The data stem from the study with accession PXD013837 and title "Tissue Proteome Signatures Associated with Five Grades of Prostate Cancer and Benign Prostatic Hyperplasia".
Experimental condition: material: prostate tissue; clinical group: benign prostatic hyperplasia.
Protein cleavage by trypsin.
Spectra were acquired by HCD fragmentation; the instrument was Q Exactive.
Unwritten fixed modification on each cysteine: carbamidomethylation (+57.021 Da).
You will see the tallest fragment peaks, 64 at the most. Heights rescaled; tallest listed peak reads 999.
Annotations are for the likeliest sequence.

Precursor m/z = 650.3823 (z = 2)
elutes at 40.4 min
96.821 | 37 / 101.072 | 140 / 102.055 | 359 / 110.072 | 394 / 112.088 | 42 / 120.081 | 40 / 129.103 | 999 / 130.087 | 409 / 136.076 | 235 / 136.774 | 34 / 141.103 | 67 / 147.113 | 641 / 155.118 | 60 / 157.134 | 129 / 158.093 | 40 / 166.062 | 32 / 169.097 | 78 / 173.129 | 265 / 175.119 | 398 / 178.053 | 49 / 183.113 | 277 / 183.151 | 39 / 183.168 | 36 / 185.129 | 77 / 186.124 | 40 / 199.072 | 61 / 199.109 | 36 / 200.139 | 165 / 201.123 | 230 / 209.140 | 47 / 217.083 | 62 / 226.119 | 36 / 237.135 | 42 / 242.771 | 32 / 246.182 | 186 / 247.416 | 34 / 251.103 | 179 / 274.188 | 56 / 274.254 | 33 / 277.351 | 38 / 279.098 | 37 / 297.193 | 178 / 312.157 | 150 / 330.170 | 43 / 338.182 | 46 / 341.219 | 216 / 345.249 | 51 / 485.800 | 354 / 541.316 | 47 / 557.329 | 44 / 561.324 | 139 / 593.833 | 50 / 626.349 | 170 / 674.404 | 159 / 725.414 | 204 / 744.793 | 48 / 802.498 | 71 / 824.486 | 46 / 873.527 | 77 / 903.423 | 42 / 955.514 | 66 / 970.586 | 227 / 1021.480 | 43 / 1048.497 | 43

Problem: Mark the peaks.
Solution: {"102.06": "E immonium", "129.10": "y1-H2O+", "130.09": "y1-NH3+", "141.10": "int. PA-CO", "147.11": "y1+", "169.10": "int. PA", "173.13": "a2+", "183.11": "b2-H2O+", "199.07": "int. SE-H2O", "200.14": "int. AK", "201.12": "b2+", "217.08": "int. SE", "246.18": "y2+", "297.19": "int. PAK", "312.16": "b3-H2O+", "330.17": "b3+", "345.25": "y3+", "485.80": "y9++", "541.32": "y10-H2O++", "561.32": "y5+", "593.83": "y11++", "626.35": "b6+", "674.40": "y6+", "802.50": "y7+", "873.53": "y8+", "955.51": "b9+", "970.59": "y9+"}

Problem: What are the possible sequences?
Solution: LSEPAKITDVVK (prob. 0.99)

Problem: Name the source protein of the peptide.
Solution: Kallikrein-2 (KLK2, P20151), residues 126 to 137.

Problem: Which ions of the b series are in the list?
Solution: b2, b3, b6 and b9.

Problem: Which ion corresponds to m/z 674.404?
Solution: m/z 674.404 corresponds to y6+, i.e. the last 6 residues (ITDVVK), charge 1+.

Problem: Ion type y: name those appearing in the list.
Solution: y1, y2, y3, y5, y6, y7, y8, y9 and y11.